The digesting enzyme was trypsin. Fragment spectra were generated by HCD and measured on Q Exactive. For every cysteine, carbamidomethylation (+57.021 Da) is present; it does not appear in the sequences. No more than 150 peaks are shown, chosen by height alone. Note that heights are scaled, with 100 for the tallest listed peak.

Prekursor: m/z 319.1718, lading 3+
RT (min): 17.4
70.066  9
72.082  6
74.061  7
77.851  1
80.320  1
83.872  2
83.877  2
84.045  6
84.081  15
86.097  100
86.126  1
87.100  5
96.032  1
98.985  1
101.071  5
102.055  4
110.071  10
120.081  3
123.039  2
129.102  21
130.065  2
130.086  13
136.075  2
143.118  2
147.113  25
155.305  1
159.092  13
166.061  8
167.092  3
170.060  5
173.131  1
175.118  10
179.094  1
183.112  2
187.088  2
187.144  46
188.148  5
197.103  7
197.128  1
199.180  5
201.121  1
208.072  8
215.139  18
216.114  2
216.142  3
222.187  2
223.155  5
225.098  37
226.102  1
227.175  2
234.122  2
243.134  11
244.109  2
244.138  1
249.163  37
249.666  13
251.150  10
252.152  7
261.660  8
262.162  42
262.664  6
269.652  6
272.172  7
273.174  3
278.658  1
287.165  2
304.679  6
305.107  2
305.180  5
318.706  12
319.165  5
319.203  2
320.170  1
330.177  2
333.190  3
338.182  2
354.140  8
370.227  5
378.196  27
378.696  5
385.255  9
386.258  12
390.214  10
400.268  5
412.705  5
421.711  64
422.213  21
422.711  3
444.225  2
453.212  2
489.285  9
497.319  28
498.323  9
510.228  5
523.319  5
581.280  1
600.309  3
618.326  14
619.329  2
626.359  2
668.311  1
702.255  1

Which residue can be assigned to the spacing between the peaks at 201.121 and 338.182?
Gap: 137.061 | Match: histidine (H) | Residue mass: 137.059

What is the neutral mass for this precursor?
The expression (m/z − 1.00728) × 3 evaluates to 954.494 Da.

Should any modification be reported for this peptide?
The answer is no.

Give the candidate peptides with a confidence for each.
LSHEVGWK
Confidence: 0.99

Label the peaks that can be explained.
y1	147.113
y1²⁺	74.061
y2	333.190
y3	390.214
y4	489.285
y5	618.326
y6²⁺	378.196
y7²⁺	421.711
b2	201.121
b3	338.182
y1-H2O	129.102
y1-NH3	130.086
y5-H2O	600.309
y7-H2O²⁺	412.705
b2-H2O	183.112
a2	173.131
internal SH-CO	197.103
internal GW-CO	216.114
internal SH	225.098
internal GW	244.109
internal SHE	354.140
internal SHEV	453.212
imm V	72.082
imm E-H2O	84.045
imm K-NH3	84.081
imm L/I	86.097
imm E	102.055
imm H	110.071
imm W	159.092
imm L/I 13C	87.100
internal SH 13C	226.102
y6²⁺ 13C	378.696
y7²⁺ 13C	422.213
y7²⁺ 13C2	422.711
y5 13C	619.329

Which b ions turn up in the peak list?
b2 and b3.

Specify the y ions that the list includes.
y1, y2, y3, y4, y5, y6 and y7.